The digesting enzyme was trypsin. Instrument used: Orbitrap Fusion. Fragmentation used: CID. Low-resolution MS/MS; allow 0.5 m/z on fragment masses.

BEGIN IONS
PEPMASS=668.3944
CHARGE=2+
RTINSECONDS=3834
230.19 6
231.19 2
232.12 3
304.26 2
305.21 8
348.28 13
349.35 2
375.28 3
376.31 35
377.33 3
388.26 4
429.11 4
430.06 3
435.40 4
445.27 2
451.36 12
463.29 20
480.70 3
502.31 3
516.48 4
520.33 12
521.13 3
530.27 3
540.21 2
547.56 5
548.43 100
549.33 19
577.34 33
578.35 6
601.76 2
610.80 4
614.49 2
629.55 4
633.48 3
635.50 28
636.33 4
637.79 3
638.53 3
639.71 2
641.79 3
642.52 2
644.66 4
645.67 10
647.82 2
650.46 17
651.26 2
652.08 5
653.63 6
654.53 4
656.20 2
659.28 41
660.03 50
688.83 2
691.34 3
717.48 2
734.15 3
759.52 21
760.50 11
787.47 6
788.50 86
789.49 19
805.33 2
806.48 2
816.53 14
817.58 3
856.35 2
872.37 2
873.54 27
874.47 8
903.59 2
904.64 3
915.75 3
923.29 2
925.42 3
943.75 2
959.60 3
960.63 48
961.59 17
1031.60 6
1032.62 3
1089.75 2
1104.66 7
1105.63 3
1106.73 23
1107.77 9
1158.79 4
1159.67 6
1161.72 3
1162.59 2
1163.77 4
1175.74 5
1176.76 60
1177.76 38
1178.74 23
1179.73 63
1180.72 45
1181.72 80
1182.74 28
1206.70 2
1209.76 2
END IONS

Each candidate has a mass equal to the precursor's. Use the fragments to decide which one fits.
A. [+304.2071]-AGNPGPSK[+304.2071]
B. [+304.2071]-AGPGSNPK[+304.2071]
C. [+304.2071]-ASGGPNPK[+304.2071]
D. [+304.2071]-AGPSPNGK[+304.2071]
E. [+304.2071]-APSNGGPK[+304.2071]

C
Count of matched b and y ions: 9 for A, 10 for B, 12 for C, 7 for D and 7 for E.

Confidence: confident, 99%
Explained peaks: a1 348.28 | b1 376.31 | b1 M+1 377.33 | a2 435.40 | b2-H2O 445.27 | y1 451.36 | b2 463.29 | b3-H2O 502.31 | b3 520.33 | y2 548.43 | y2 M+1 549.33 | b4 577.34 | b4 M+1 578.35 | precursor-H2O++ 659.28 | y4 759.52 | y4 M+1 760.50 | b6 788.50 | b6 M+1 789.49 | y5 816.53 | y5 M+1 817.58 | y6 873.54 | y6 M+1 874.47 | y7 960.63 | y7 M+1 961.59